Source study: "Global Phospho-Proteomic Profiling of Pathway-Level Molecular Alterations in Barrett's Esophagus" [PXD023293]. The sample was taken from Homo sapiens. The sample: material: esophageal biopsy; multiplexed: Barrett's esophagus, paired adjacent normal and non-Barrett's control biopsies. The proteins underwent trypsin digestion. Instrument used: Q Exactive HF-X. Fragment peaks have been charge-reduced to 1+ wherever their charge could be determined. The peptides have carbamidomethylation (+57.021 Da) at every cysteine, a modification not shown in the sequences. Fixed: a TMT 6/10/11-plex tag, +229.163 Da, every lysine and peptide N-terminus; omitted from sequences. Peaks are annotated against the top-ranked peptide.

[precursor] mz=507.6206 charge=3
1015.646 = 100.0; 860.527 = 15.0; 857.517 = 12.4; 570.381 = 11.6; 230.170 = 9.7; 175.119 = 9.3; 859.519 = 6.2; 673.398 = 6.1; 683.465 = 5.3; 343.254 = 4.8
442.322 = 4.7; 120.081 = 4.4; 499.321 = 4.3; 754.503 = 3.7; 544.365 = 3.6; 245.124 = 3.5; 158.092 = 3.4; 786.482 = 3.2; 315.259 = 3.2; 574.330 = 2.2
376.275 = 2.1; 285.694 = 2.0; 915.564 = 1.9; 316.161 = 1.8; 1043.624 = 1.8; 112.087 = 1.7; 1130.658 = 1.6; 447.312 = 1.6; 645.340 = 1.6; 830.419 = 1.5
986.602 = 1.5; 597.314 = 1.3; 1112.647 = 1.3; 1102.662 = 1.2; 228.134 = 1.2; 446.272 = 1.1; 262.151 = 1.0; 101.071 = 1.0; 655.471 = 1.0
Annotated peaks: y(1) +K 376.275, y(2) +A 447.312, y(3) +P 544.365, b(4) 645.340, b(6) +QG 830.419, imm. Q 101.071, imm. F 120.081, intact tag 230.170
Suggested sequence: VNSDQGFPAK (probable)
Modifications: only the fixed ones | Calculated mass: 1519.8400 Da | Source protein: Collagen alpha-5(VI) chain (COL6A5, A8TX70) | Protein positions: 1250-1259 | Observed mass: 1519.840 Da